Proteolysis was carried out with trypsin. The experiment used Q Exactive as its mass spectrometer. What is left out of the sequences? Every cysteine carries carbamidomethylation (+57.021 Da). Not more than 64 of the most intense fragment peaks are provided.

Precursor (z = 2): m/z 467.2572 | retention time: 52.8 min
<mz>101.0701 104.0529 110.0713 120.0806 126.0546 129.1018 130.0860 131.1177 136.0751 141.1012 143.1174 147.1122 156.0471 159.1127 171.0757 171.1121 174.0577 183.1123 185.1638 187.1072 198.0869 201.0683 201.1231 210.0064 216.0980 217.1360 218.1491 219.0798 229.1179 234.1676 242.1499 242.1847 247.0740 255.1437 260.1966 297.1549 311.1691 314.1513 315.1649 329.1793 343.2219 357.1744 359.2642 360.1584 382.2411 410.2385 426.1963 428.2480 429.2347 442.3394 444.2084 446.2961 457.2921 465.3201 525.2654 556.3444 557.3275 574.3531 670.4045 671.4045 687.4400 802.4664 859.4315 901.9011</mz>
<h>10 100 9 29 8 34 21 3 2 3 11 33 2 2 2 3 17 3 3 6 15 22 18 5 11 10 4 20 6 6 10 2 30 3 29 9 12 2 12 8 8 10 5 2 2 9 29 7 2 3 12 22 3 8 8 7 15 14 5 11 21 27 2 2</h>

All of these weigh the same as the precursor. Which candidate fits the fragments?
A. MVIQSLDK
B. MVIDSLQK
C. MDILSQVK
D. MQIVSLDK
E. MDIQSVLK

Option E: MDIQSVLK. Ion types: b and y; matched: 2 for A, 2 for B, 6 for C, 2 for D and 9 for E.

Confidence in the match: high, 99%
Marked peaks:
y_1 147.1122
y_2 260.1966
y_3 359.2642
y_4 446.2961
y_5 574.3531
y_6 687.4400
y_7 802.4664
b_2 247.0740
b_3 360.1584
y_1-H2O 129.1018
y_1-NH3 130.0860
y_2-H2O 242.1847
y_5-H2O 556.3444
y_5-NH3 557.3275
y_6-NH3 670.4045
a_2 219.0798
internal-SV-CO 159.1127
internal-SV 187.1072
internal-QS-H2O 198.0869
internal-DI-CO 201.1231
internal-QS 216.0980
internal-DI 229.1179
internal-IQ 242.1499
internal-QSV-H2O 297.1549
internal-IQS-H2O 311.1691
internal-QSV 315.1649
internal-IQS 329.1793
internal-DIQ 357.1744
internal-IQSV 428.2480
internal-DIQS 444.2084
Q immonium 101.0701
M immonium 104.0529